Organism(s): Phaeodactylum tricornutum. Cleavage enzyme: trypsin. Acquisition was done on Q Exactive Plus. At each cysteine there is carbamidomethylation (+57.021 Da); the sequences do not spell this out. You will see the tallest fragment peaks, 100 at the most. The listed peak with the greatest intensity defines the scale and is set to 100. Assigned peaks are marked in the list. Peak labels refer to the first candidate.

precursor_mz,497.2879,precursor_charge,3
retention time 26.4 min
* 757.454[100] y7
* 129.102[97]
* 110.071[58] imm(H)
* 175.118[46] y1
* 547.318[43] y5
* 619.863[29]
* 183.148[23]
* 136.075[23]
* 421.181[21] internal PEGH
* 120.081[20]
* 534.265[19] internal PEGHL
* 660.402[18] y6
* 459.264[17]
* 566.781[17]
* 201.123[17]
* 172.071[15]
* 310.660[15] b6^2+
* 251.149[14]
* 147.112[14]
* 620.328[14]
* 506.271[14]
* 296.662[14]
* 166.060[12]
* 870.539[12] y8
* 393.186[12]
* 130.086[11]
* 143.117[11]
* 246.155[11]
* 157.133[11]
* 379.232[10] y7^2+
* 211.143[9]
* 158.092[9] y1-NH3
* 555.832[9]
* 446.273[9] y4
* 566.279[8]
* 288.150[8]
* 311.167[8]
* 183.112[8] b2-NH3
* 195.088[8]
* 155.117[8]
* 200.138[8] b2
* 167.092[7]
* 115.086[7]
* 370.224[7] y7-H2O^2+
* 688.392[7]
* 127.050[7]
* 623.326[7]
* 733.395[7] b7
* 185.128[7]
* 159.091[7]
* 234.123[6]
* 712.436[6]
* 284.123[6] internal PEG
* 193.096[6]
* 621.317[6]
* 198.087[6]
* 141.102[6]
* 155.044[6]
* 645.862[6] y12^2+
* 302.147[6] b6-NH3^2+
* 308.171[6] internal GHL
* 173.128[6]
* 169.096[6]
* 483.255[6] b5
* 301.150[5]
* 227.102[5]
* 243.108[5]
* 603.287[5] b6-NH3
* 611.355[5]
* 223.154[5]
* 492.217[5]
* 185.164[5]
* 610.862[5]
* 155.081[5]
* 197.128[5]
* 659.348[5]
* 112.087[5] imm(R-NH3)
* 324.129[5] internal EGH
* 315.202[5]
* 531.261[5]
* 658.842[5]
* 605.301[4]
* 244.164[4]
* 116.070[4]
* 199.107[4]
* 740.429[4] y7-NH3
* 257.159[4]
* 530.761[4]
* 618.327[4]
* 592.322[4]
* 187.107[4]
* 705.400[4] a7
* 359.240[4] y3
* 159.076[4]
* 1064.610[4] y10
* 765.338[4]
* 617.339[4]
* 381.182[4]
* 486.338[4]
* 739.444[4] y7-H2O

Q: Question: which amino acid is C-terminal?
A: R, arginine.

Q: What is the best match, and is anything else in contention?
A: KAPEGHLPLTSALR (confident)

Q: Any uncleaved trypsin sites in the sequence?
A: The missed-cleavage count is 1, with no cut after K1.

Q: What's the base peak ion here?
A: m/z 757.454 is assigned as y7, that is, the last 7 residues (PLTSALR), charge 1+.

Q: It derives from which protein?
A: GUN4-like domain-containing protein (PTTT1_LOCUS35405, A0A8J9TSA2), residues 83 to 96.

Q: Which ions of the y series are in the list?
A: y1, y3, y4, y5, y6, y7, y8, y10 and y12.